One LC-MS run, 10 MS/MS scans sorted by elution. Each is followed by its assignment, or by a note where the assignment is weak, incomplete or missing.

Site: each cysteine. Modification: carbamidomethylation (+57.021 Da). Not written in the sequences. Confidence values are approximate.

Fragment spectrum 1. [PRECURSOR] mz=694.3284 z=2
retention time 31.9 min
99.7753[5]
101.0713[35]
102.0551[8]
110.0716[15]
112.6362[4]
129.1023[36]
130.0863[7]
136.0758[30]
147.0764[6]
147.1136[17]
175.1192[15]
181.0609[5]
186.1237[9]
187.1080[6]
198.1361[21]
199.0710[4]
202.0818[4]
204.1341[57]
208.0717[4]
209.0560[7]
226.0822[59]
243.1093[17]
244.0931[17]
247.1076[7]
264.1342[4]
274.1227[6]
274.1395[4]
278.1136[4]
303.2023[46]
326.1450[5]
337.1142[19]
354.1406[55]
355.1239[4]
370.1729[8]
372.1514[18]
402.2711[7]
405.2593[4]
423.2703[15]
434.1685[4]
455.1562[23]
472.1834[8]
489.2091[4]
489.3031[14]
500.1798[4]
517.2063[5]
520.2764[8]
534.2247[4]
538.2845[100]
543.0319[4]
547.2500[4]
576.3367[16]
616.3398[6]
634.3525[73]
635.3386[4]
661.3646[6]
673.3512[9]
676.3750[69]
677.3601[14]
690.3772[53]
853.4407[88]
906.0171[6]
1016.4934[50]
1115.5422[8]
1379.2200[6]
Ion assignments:
- 147.1136: y1 +K
- 204.1341: y2 +G
- 303.2023: y3 +V
- 402.2711: y4 +V
- 489.3031: y5 +S
- 576.3367: y6 +S
- 690.3772: y7 +N
- 853.4407: y8 +Y
- 244.0931: b2 +EN
- 372.1514: b3 +Q
- 129.1023: y1-18
- 130.0863: y1-17
- 186.1237: y2-18
- 187.1080: y2-17
- 673.3512: y7-17
- 226.0822: b2-18
- 354.1406: b3-18
- 355.1239: b3-17
- 517.2063: b4-18
- 102.0551: a1
- 202.0818: internal NS
- 243.1093: internal NQ
- 274.1395: internal SSV
- 278.1136: internal YN
- 101.0713: Imm-Q
- 136.0758: Imm-Y
Peptide matches:
- ENQYYNSSVVGK	99%
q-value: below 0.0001

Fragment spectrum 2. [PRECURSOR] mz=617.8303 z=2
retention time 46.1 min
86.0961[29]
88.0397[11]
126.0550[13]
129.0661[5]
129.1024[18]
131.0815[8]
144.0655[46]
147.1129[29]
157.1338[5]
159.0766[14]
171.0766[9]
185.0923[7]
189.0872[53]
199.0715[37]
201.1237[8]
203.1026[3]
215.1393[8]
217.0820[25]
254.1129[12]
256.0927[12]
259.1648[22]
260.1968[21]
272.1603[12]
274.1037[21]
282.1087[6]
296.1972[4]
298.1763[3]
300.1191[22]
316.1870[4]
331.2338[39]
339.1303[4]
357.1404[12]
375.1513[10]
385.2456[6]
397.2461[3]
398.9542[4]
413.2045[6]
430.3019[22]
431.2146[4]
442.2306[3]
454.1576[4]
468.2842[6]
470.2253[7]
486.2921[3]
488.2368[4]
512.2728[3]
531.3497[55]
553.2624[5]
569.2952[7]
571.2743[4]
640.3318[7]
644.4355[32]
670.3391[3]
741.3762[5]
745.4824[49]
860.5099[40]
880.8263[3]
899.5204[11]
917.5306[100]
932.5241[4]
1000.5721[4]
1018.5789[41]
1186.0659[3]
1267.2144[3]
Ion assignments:
- 147.1129: y1 +K
- 260.1968: y2 +L
- 331.2338: y3 +A
- 430.3019: y4 +V
- 531.3497: y5 +T
- 644.4355: y6 +I
- 745.4824: y7 +T
- 860.5099: y8 +D
- 917.5306: y9 +G
- 1018.5789: y10 +T
- 217.0820: b2 +DT
- 375.1513: b4 +TG
- 129.1024: y1-18
- 899.5204: y9-18
- 1000.5721: y10-18
- 199.0715: b2-18
- 300.1191: b3-18
- 357.1404: b4-18
- 88.0397: a1
- 189.0872: a2
- 131.0815: internal TG-28
- 159.0766: internal TG
- 185.0923: internal TT-18
- 201.1237: internal TV
- 203.1026: internal TT
- 215.1393: internal TI
- 256.0927: internal TGD-18
- 272.1603: internal TVA
- 274.1037: internal TGD
- 298.1763: internal TIT-18
- 316.1870: internal TIT
- 385.2456: internal ITVA
- 431.2146: internal DTIT
- 86.0961: Imm-L/I
Peptide matches:
- DTTGDTITVALK	99%
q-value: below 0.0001

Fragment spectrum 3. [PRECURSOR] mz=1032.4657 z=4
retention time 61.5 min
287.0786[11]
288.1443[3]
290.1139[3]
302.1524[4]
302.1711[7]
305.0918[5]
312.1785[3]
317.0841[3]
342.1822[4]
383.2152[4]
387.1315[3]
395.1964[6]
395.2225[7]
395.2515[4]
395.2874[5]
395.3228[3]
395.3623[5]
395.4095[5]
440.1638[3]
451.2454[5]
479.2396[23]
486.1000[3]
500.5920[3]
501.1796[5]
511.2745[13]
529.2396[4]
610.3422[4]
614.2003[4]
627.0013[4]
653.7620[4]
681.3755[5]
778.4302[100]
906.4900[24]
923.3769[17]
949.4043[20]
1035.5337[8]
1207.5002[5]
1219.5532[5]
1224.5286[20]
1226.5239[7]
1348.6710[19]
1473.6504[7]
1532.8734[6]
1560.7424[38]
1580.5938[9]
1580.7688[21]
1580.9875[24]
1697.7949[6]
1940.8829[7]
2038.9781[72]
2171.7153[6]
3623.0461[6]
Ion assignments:
- 312.1785: y2 +HR
- 383.2152: y3 +A
- 511.2745: y4 +Q
- 610.3422: y5 +V
- 681.3755: y6 +A
- 778.4302: y7 +P
- 906.4900: y8 +Q
- 1035.5337: y9 +E
- 1348.6710: y12 +QNA
- 1560.7424: y14 +PD
- 1697.7949: y15 +H
- 2038.9781: y18 +PPF
- 302.1711: b3 +TIS
- 949.4043: b8
- 1224.5286: b10 +FQ
- 1207.5002: b10-17
- 287.0786: internal CGS-18
- 305.0918: internal CGS
- 342.1822: internal PPF
- 387.1315: internal PCE
- 479.2396: internal PPFH
- 501.1796: internal PCEN
Peptide matches:
- TISPCENFFQYACGSYYPPFHPDQNAEQPAVQAHR	90%
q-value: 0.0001

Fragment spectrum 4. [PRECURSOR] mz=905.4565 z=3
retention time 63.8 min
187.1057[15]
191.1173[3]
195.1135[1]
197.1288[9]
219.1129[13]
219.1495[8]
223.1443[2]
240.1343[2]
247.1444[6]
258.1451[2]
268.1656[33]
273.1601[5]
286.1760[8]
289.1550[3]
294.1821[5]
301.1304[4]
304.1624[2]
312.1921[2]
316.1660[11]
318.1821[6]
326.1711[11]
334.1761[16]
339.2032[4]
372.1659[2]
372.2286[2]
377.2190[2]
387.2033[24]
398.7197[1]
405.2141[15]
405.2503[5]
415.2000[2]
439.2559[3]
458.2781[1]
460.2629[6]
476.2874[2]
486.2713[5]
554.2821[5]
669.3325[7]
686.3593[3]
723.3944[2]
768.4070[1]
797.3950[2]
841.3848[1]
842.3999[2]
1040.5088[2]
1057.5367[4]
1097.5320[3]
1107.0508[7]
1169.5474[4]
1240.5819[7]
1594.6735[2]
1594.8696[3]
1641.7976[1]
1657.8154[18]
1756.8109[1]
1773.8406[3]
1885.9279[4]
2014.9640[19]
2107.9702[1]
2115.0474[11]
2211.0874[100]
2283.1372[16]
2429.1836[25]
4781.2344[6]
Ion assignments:
- 304.1624: y2 +ER
- 460.2629: y3 +R
- 686.3593: y5 +PE
- 1885.9279: y17
- 2014.9640: y18 +E
- 2211.0874: y20 +PV
- 2429.1836: y22 +FA
- 187.1057: b2 +VS
- 286.1760: b3 +V
- 1657.8154: b16
- 669.3325: y5-17
- 797.3950: y6-17
- 1040.5088: y9-17
- 1169.5474: y10-17
- 1240.5819: y11-17
- 1097.5320: y20-17^2
- 268.1656: b3-18
- 486.2713: b5-18
- 191.1173: internal FA-28
- 197.1288: internal PV
- 219.1129: internal FA
- 219.1495: internal VF-28
- 247.1444: internal VF
- 316.1660: internal FAP
- 318.1821: internal VFA
- 326.1711: internal PVE
- 334.1761: internal SVF
- 405.2141: internal SVFA
- 439.2559: internal PVEL
- 554.2821: internal PVELD
Peptide matches:
- VSVFAPVELDSEALAETAAQPERER	90%
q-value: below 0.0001

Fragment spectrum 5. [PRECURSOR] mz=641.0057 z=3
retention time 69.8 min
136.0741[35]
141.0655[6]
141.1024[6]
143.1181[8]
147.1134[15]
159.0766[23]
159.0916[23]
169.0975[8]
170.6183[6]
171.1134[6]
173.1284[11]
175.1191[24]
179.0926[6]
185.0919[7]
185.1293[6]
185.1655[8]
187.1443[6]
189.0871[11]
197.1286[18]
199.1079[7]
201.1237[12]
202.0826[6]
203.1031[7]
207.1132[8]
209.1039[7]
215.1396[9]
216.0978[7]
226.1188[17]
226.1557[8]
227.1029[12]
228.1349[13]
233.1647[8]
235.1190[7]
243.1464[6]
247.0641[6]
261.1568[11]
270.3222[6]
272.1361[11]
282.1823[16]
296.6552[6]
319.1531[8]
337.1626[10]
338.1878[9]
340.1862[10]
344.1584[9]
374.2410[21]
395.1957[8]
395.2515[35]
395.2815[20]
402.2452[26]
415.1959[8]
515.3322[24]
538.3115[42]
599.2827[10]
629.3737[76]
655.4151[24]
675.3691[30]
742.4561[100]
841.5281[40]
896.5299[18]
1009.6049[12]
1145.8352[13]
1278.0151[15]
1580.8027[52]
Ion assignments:
- 175.1191: y1 +R
- 402.2452: y3 +LN
- 515.3322: y4 +L
- 629.3737: y5 +N
- 742.4561: y6 +I
- 841.5281: y7 +V
- 272.1361: y2-17
Peptide matches:
- QLGTSFSETEVINLLNR	90%
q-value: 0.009

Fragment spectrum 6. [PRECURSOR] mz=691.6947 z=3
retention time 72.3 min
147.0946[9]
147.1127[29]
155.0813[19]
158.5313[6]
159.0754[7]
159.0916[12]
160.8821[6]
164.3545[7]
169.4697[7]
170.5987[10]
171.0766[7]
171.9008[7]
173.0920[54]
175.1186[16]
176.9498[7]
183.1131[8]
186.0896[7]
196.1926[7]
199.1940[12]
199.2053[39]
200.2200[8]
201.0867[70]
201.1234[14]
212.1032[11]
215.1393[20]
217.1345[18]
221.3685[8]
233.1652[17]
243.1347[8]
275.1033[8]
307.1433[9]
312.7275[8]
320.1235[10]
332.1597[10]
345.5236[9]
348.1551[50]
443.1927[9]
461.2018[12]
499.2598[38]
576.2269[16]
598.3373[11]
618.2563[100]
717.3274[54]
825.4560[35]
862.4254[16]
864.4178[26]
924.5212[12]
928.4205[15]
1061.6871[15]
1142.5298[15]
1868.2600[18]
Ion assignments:
- 147.1127: y1 +K
- 499.2598: y4 +HSQ
- 825.4560: y7 +NLV
- 924.5212: y8 +V
- 201.0867: b2 +AE
- 348.1551: b3 +F
- 173.0920: a2
- 332.1597: internal PFS
- 461.2018: internal PFSE
- 576.2269: internal PFSED
Peptide matches:
- AEFLPFSEDLVNLVHSQK	90%
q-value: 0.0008

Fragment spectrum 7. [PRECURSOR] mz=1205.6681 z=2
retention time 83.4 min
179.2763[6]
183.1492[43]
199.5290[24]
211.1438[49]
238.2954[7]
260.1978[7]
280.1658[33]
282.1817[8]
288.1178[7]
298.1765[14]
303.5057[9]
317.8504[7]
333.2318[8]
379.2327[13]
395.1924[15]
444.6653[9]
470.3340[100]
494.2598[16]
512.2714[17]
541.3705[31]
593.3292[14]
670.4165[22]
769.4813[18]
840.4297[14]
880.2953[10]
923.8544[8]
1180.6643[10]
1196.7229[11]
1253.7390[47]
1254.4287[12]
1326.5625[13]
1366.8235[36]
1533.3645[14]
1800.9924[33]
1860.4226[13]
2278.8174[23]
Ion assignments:
- 260.1978: y2 +LK
- 470.3340: y4 +PL
- 541.3705: y5 +A
- 670.4165: y6 +E
- 769.4813: y7 +V
- 1196.7229: y11
- 1253.7390: y12 +G
- 1366.8235: y13 +I
- 512.2714: b5
- 494.2598: b5-18
- 593.3292: b6-18
- 183.1492: internal PL-28
- 211.1438: internal PL
- 280.1658: internal PLS-18
- 282.1817: internal APL
- 298.1765: internal PLS
Peptide matches:
- VDPLSVSSQMIGNTLVVEAPLLK	90%
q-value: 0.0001

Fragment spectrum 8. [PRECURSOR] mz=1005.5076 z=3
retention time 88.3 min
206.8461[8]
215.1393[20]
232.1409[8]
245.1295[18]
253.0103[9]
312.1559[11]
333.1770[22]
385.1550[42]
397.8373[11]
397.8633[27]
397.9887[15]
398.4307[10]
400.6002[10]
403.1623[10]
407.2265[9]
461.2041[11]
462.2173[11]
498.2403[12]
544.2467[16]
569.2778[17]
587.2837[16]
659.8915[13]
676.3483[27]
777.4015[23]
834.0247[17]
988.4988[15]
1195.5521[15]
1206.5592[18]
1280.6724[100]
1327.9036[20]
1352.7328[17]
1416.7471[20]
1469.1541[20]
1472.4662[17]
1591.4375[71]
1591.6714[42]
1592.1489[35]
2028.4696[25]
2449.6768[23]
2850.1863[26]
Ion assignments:
- 333.1770: y3 +GEK
- 462.2173: y4 +E
- 676.3483: y6 +TL
- 777.4015: y7 +T
- 1280.6724: y11
- 403.1623: b3 +EIC
- 587.2837: b5 +LA
- 385.1550: b3-18
- 498.2403: b4-18
- 569.2778: b5-18
- 215.1393: a2
- 461.2041: internal PFTD
Peptide matches:
- EICLASDSLPFTDTLAYLNLTTLEGEK	90%
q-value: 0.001

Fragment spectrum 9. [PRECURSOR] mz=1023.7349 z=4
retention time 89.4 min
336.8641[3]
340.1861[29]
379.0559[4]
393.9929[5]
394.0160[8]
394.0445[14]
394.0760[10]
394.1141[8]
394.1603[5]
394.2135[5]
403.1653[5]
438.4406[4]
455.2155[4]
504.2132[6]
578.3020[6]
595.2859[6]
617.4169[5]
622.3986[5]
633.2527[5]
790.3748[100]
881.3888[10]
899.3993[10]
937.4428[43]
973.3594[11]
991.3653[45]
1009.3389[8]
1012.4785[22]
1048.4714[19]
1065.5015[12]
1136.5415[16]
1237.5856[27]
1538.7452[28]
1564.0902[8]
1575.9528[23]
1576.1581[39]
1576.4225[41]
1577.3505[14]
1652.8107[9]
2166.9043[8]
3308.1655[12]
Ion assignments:
- 578.3020: y5
- 790.3748: y7 +PD
- 937.4428: y8 +F
- 1065.5015: y9 +Q
- 1136.5415: y10 +A
- 1237.5856: y11 +T
- 1538.7452: y14 +STL
- 403.1653: b3 +ICE
- 504.2132: b4 +T
- 633.2527: b5 +E
- 991.3653: b8 +DDQ
- 1048.4714: y9-17
- 973.3594: b8-18
- 340.1861: internal PIE
- 455.2155: internal PLED
Peptide matches:
- ICETEDDQPIEVPLEDDDTLLLSTLTAQFPDCTGLK	90%
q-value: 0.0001

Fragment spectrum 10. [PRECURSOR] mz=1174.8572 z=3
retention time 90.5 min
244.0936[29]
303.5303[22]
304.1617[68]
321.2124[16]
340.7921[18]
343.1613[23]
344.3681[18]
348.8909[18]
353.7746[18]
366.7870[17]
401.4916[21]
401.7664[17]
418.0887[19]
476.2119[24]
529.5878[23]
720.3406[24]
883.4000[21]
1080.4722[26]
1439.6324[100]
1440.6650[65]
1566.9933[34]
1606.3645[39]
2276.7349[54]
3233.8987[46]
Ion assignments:
- 304.1617: y2 +ER
- 476.2119: y4 +GD
- 720.3406: y6 +LM
- 883.4000: y7 +Y
- 244.0936: b2 +NE
- 343.1613: b3 +V
Peptide matches:
- NEVAQQYLFDASEAEAWMGEQELYLMGDER	60%

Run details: Sampled organism(s): Schistosoma mansoni. Protein cleavage by trypsin.